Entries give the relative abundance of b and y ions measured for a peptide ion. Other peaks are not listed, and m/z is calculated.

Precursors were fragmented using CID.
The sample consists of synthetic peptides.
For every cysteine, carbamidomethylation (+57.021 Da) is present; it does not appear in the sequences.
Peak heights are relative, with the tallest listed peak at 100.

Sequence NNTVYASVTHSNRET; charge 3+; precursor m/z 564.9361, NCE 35
(203.108,1) y3^2+
(229.093,15) b2
(249.108,1) y2
(260.130,1) y4^2+
(303.646,1) y5^2+
(330.141,6) b3
(372.175,2) y6^2+
(405.209,1) y3
(422.699,3) y7^2+
(429.209,4) b4
(472.233,3) y8^2+
(515.749,9) y9^2+
(519.252,2) y4
(544.262,2) b10^2+
(551.268,14) y10^2+
(587.778,1) b11^2+
(592.273,1) b5
(606.284,2) y5
(632.799,67) y11^2+
(663.310,1) b6
(682.334,57) y12^2+
(722.850,1) b13^2+
(732.857,100) y13^2+
(743.343,1) y6
(750.342,1) b7
(789.879,5) y14^2+
(844.391,1) y7
(849.410,1) b8
(943.459,1) y8
(950.458,1) b9
(1030.491,1) y9
(1101.528,1) y10
(1264.592,1) y11

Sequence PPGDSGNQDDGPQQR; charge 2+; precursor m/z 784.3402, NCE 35
(252.134,1) b3
(303.178,1) y2
(367.161,14) b4
(408.186,1) y7^2+
(431.236,1) y3
(454.193,1) b5
(472.215,1) y8^2+
(511.215,2) b6
(528.289,4) y4
(529.237,1) y9^2+
(557.747,1) y10^2+
(585.310,100) y5
(601.263,1) y11^2+
(625.258,2) b7
(658.777,1) y12^2+
(687.287,2) y13^2+
(700.337,26) y6
(735.814,38) y14^2+
(753.316,3) b8
(815.364,5) y7
(868.343,23) b9
(943.423,4) y8
(983.370,74) b10
(1040.392,1) b11
(1057.466,2) y9
(1114.487,4) y10
(1137.444,1) b12
(1201.519,20) y11
(1265.503,1) b13
(1316.546,1) y12
(1373.568,2) y13
(1393.562,1) b14
(1470.620,2) y14

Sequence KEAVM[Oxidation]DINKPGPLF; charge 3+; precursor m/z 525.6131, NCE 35
(166.086,8) y1
(258.145,1) b2
(279.170,1) y2
(288.147,3) b5^2+
(329.182,1) b3
(329.700,1) y6^2+
(345.660,5) b6^2+
(376.223,2) y3
(386.721,4) y7^2+
(402.202,42) b7^2+
(428.250,4) b4
(433.245,2) y4
(443.263,4) y8^2+
(459.223,5) b8^2+
(500.777,1) y9^2+
(530.297,3) y5
(571.797,1) b10^2+
(574.294,1) y10^2+
(575.286,4) b5
(600.308,3) b11^2+
(623.829,1) y11^2+
(648.834,2) b12^2+
(658.392,6) y6
(659.347,4) y12^2+
(690.313,20) b6
(705.376,100) b13^2+
(723.869,1) y13^2+
(772.435,67) y7
(803.397,4) b7
(885.519,2) y8
(917.440,3) b8
(1000.546,1) y9
(1045.535,1) b9

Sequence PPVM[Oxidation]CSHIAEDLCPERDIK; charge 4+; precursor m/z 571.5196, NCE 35
(188.116,1) y3^2+
(195.113,1) b2
(220.794,1) y5^3+
(253.145,1) y6^3+
(260.197,17) y2
(266.166,1) y4^2+
(294.181,1) b3
(306.488,1) y7^3+
(344.183,1) y8^3+
(379.214,1) y6^2+
(413.173,9) b7^2+
(425.540,1) y10^3+
(441.217,1) b4
(449.219,1) y11^3+
(459.229,1) y7^2+
(469.715,6) b8^2+
(486.913,1) y12^3+
(505.233,6) b9^2+
(515.771,10) y8^2+
(531.325,3) y4
(532.600,1) y13^3+
(561.610,4) y14^3+
(569.755,1) b10^2+
(627.268,17) b11^2+
(636.952,2) b16^3+
(637.806,3) y10^2+
(660.367,1) y5
(663.966,1) y16^3+
(673.324,9) y11^2+
(675.294,100) b17^3+
(683.810,7) b12^2+
(688.279,1) b6
(696.989,1) y17^3+
(712.989,1) b18^3+
(729.867,12) y12^2+
(757.420,6) y6
(763.825,2) b13^2+
(798.396,1) y13^2+
(812.352,1) b14^2+
(825.338,3) b7
(841.912,1) y14^2+
(876.873,1) b15^2+
(917.451,1) y7
(921.927,1) y15^2+
(938.422,1) b8
(954.924,1) b16^2+
(995.445,1) y16^2+
(1009.459,1) b9
(1030.535,1) y8
(1145.562,1) y9
(1253.529,1) b11

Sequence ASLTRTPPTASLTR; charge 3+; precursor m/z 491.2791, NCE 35
(159.076,8) b2
(175.119,1) y1
(195.129,1) y3^2+
(238.645,1) y4^2+
(265.158,2) b5^2+
(272.160,2) b3
(274.164,2) y5^2+
(276.167,6) y2
(315.682,9) b6^2+
(324.687,1) y6^2+
(364.208,18) b7^2+
(373.208,7) b4
(373.214,7) y7^2+
(389.251,8) y3
(412.735,57) b8^2+
(421.740,65) y8^2+
(463.259,31) b9^2+
(472.264,22) y9^2+
(476.283,41) y4
(498.777,8) b10^2+
(529.309,12) b5
(542.293,8) b11^2+
(547.320,13) y5
(550.315,10) y10^2+
(598.835,3) b12^2+
(600.838,37) y11^2+
(630.357,49) b6
(648.367,100) y6
(649.359,20) b13^2+
(657.380,52) y12^2+
(700.896,10) y13^2+
(727.410,15) b7
(745.420,14) y7
(824.462,5) b8
(842.473,3) y8
(925.510,2) b9
(943.521,1) y9
(996.547,1) b10

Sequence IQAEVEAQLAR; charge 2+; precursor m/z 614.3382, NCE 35
(175.119,1) y1
(242.150,25) b2
(246.156,7) y2
(313.187,9) b3
(359.240,9) y3
(393.727,1) y7^2+
(442.230,9) b4
(458.248,1) y8^2+
(487.299,10) y4
(493.767,1) y9^2+
(541.298,12) b5
(558.336,27) y5
(670.341,7) b6
(687.378,31) y6
(741.378,6) b7
(786.447,26) y7
(869.436,6) b8
(915.489,23) y8
(982.520,10) b9
(986.527,100) y9
(1053.557,9) b10
(1114.585,1) y10

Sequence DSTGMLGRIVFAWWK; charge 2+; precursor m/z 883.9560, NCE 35
(333.192,16) y2
(361.135,3) b4
(409.695,1) b8^2+
(466.237,2) b9^2+
(475.268,2) y7^2+
(492.176,3) b5
(519.271,15) y3
(553.319,3) y8^2+
(581.830,2) y9^2+
(589.305,6) b11^2+
(590.309,17) y4
(605.260,4) b6
(624.824,5) b12^2+
(638.372,5) y10^2+
(662.281,4) b7
(703.892,3) y11^2+
(717.864,6) b13^2+
(732.403,9) y12^2+
(737.377,28) y5
(782.927,9) y13^2+
(810.903,10) b14^2+
(818.383,9) b8
(826.443,100) y14^2+
(836.445,13) y6
(931.467,8) b9
(949.529,5) y7
(1030.535,33) b10
(1105.630,3) y8
(1162.652,8) y9
(1177.603,29) b11
(1248.641,56) b12
(1275.736,5) y10
(1406.777,6) y11
(1434.720,73) b13
(1463.798,2) y12
(1564.846,3) y13
(1620.799,23) b14

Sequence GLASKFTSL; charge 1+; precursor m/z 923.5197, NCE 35
(320.182,1) y3
(329.182,14) b4
(457.277,23) b5
(467.250,2) y4
(595.345,18) y5
(604.345,100) b6
(682.377,35) y6
(705.393,99) b7
(753.414,24) y7
(792.425,92) b8
(866.498,1) y8

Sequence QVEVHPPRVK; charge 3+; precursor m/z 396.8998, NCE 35
(147.113,8) y1
(228.134,6) b2
(246.181,2) y2
(250.171,4) y4^2+
(297.156,5) b5^2+
(298.698,89) y5^2+
(357.177,3) b3
(367.227,55) y6^2+
(402.282,1) y3
(416.761,58) y7^2+
(456.245,4) b4
(472.259,41) b8^2+
(481.283,100) y8^2+
(499.335,8) y4
(521.793,51) b9^2+
(530.817,25) y9^2+
(593.304,4) b5
(596.388,15) y5
(690.357,1) b6
(733.447,1) y6
(961.558,1) y8

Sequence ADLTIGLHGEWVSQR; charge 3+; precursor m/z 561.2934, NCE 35
(175.119,1) y1
(187.071,5) b2
(195.608,1) y3^2+
(245.143,1) y4^2+
(300.155,9) b3
(303.178,1) y2
(338.182,3) y5^2+
(390.210,14) y3
(401.203,12) b4
(411.229,1) b8^2+
(431.214,3) y7^2+
(439.740,1) b9^2+
(489.278,11) y4
(499.744,37) y8^2+
(504.261,9) b10^2+
(514.287,10) b5
(556.286,1) y9^2+
(571.309,2) b6
(584.797,72) y10^2+
(597.301,12) b11^2+
(641.339,96) y11^2+
(646.835,17) b12^2+
(675.357,6) y5
(684.393,5) b7
(690.351,3) b13^2+
(691.862,100) y12^2+
(748.404,72) y13^2+
(804.400,1) y6
(805.918,5) y14^2+
(821.452,1) b8
(861.421,2) y7
(878.473,1) b9
(998.480,1) y8
(1007.516,4) b10
(1193.595,1) b11
(1292.663,1) b12